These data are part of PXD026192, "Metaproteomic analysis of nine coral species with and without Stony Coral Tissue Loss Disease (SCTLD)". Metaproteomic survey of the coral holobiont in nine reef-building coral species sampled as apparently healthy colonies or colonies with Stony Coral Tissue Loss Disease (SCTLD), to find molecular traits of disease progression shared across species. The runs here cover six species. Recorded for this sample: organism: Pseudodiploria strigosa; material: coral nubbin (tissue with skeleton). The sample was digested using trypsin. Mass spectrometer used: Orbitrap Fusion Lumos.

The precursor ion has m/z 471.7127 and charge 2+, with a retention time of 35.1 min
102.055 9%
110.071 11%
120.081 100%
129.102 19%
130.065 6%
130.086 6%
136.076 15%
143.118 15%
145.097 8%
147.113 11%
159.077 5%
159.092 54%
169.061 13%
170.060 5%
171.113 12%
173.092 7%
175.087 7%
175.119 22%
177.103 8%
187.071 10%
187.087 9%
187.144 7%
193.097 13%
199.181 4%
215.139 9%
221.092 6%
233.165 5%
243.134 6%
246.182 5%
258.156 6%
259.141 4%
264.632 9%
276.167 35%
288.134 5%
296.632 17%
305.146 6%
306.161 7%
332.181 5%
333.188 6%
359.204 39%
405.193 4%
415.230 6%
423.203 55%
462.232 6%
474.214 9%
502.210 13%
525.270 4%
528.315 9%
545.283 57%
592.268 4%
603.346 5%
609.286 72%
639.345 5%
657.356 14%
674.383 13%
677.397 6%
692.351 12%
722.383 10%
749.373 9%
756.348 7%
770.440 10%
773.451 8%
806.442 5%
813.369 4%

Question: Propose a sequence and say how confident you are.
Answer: EGFWM[Oxidation]TR (confidence 0.99)

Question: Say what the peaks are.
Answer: 102.055 [a1], 120.081 [immonium F], 159.077 [a2], 159.092 [immonium W], 169.061 [b2-H2O], 175.119 [y1], 187.071 [b2], 258.156 [y2-H2O], 259.141 [y2-NH3], 276.167 [y2], 296.632 [y4-NH3 2+], 305.146 [y4 2+], 359.204 [y3-CH4SO], 405.193 [y3-H2O], 423.203 [y3], 502.210 [b4-H2O], 545.283 [y4-CH4SO], 609.286 [y4], 692.351 [y5-CH4SO], 749.373 [y6-CH4SO], 756.348 [y5], 813.369 [y6]

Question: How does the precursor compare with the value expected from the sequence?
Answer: Compared with the calculated m/z (471.7105), the error amounts to +4.6 ppm.